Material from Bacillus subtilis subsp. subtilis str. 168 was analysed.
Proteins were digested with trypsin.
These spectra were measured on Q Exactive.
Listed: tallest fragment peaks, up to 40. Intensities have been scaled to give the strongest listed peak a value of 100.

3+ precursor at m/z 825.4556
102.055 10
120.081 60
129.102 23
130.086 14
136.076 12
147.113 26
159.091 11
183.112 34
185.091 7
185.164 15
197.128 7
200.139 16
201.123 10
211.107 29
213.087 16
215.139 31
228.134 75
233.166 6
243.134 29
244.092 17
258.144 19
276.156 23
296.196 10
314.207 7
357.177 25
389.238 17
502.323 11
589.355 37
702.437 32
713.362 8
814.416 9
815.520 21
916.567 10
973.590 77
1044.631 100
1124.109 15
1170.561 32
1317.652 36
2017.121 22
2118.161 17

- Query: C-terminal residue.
  Residue: lysine (K).

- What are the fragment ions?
  147.113 → y1
276.156 → y2
389.238 → y3
502.323 → y4
589.355 → y5
702.437 → y6
815.520 → y7
916.567 → y8
973.590 → y9
1044.631 → y10
2017.121 → y19
2118.161 → y20
1124.109 → y21²⁺
228.134 → b2
357.177 → b3
1170.561 → b11
1317.652 → b12
129.102 → y1-H2O
130.086 → y1-NH3
258.144 → y2-H2O
211.107 → b2-NH3
200.139 → a2
183.112 → internal-SL-H2O
185.091 → internal-SP
197.128 → internal-TL-H2O
201.123 → internal-SL
213.087 → internal-PD
215.139 → internal-TL
243.134 → internal-LE
244.092 → internal-NE
296.196 → internal-LLS-H2O
314.207 → internal-LLS
102.055 → immonium E
120.081 → immonium F

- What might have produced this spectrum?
  LNETGSLRSPDFIAGTLLSLLEK [very high, 99%]

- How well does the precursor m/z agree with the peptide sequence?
  Taking 825.4549 as the calculated m/z, the error equals +0.9 ppm.

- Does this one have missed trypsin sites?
  Cleavage did not occur after R8; the total is 1.

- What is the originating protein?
  Benzil reductase ((S)-benzoin forming) (yueD, O32099), residues 207 to 229.

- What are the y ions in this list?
  y1, y2, y3, y4, y5, y6, y7, y8, y9, y10, y19, y20 and y21.